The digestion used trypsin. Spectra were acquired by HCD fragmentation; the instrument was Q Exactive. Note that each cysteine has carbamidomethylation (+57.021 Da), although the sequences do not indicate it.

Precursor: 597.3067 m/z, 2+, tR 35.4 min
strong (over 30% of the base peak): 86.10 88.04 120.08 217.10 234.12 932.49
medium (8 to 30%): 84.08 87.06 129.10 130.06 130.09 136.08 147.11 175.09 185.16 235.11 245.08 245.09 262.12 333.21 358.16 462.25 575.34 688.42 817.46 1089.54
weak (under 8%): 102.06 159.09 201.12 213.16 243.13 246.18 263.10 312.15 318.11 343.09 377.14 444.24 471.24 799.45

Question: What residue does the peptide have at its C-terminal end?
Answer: It is lysine (K).

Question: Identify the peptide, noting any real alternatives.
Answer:
  NFDELLESVK | near certain

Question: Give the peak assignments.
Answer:
mz,ion
84.08,imm K-17
86.10,imm L/I
87.06,a1
88.04,imm D
102.06,imm E
120.08,imm F
129.10,y1-18
130.09,y1-17
147.11,y1
234.12,a2
235.11,int. FD-28
243.13,int. EL
245.08,int. DE
245.09,b2-17
246.18,y2
262.12,b2
263.10,int. FD
333.21,y3
358.16,int. DEL
377.14,b3
444.24,y4-18
462.25,y4
471.24,int. DELL
575.34,y5
688.42,y6
799.45,y7-18
817.46,y7
932.49,y8

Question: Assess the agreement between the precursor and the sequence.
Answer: The error is +1.1 ppm, given a calculated m/z of 597.3061.

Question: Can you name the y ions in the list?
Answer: y1, y2, y3, y4, y5, y6, y7 and y8.

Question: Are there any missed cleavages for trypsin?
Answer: The peptide contains none.

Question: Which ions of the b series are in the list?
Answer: b2 and b3.